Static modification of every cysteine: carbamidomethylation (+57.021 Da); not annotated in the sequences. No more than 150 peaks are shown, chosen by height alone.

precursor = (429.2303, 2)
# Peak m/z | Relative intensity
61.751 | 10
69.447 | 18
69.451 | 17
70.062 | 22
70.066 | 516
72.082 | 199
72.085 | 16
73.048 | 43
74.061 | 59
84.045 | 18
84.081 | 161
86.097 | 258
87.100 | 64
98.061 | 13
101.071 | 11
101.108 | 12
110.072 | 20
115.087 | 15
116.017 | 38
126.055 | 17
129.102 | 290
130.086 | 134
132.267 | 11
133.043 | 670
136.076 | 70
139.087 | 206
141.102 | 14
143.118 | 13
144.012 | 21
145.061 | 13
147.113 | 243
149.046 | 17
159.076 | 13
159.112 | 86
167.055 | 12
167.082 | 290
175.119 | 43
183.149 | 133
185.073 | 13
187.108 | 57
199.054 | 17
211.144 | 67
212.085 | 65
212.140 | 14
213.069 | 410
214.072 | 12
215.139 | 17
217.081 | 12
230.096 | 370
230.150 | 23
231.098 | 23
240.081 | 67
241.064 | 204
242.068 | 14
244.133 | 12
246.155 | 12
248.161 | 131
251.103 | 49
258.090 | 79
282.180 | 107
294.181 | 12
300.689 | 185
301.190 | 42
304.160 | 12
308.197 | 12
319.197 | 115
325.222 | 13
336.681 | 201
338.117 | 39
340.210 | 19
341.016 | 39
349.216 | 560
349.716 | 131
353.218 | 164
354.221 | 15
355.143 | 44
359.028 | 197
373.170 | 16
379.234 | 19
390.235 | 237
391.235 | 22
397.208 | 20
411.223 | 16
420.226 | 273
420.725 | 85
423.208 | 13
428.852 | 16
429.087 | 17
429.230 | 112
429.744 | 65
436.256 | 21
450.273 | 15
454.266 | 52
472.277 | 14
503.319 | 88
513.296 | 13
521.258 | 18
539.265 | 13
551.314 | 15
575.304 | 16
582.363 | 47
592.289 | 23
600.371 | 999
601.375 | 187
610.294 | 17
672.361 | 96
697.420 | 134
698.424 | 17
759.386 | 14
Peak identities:
  147.113 y1
  248.161 y2
  319.197 y3
  390.235 y4
  503.319 y5
  600.371 y6
  300.689 y6 2+
  697.420 y7
  349.216 y7 2+
  258.090 b2
  355.143 b3
  539.265 b5
  129.102 y1-H2O
  130.086 y1-NH3
  230.150 y2-H2O
  301.190 y3-H2O
  187.108 y4-NH3 2+
  582.363 y6-H2O
  340.210 y7-H2O 2+
  240.081 b2-H2O
  521.258 b5-H2O
  592.289 b6-H2O
  133.043 a1
  230.096 a2
  420.226 precursor-H2O 2+
  429.230 precursor 2+
  183.149 internal PI-CO
  211.144 internal PI
  282.180 internal PIA
  308.197 internal PPI
  353.218 internal PIAA
  379.234 internal PPIA
  450.273 internal PPIAA
  454.266 internal PIAAT
  70.066 imm(P)
  74.061 imm(T)
  84.081 imm(K-NH3)
  86.097 imm(L/I)
  101.108 imm(K)
  231.098 a2 isotope
  349.716 y7 2+ isotope
  354.221 internal PIAA isotope
  391.235 y4 isotope
  420.725 precursor-H2O 2+ isotope
  601.375 y6 isotope
  698.424 y7 isotope
Sequences that fit:
1) CPPIAATK [99%]
Modified residues: only the fixed ones
Precursor mass error: -1.9 ppm
Matched intensity: 70%
Bonds covered: 7 of 7
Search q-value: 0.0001
Observed mass: 856.446 Da
Stretches of unproven order: none

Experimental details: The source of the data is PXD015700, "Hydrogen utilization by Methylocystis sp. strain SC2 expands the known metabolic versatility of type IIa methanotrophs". In terms of species, the sample is from Methylocystis hydrogenophila. Sample conditions: strain: SC2; material: cells. Peptides were generated by digestion with trypsin. Mass spectrometer: Q Exactive.